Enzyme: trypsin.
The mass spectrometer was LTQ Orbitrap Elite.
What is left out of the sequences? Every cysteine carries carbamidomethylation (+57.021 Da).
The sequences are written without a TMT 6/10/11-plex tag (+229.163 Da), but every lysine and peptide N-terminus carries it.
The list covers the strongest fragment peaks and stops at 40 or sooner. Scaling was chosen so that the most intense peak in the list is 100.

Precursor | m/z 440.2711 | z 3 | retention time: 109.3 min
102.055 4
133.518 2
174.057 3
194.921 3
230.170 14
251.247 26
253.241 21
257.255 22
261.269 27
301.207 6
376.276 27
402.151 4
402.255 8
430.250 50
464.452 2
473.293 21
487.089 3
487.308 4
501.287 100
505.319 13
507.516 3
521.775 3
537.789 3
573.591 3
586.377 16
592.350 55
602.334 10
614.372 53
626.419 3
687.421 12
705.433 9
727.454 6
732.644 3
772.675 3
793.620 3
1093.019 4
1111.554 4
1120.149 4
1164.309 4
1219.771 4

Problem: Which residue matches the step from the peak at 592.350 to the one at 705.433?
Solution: Peak-to-peak difference 113.083; matches leucine or isoleucine (L/I), residue mass 113.084.

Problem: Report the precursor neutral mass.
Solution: It comes to 1317.791 Da, via (m/z − 1.00728) × 3.

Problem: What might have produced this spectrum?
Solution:
1. AEALLSEK (confidence 99%)

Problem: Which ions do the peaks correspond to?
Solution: {"y1 +K": 376.276, "y2 +E": 505.319, "y3 +S": 592.350, "y4 +L": 705.433, "b1 +A": 301.207, "b2 +E": 430.250, "b3 +A": 501.287, "b4 +L": 614.372, "b5 +L": 727.454, "y2-H2O": 487.308, "y4-H2O": 687.421, "a2": 402.255, "a3": 473.293, "a4": 586.377, "imm(E)": 102.055, "tag ion": 230.170}

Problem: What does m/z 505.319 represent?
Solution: The ion observed at m/z 505.319 is y2. It represents the last 2 residues (EK), charge 1+.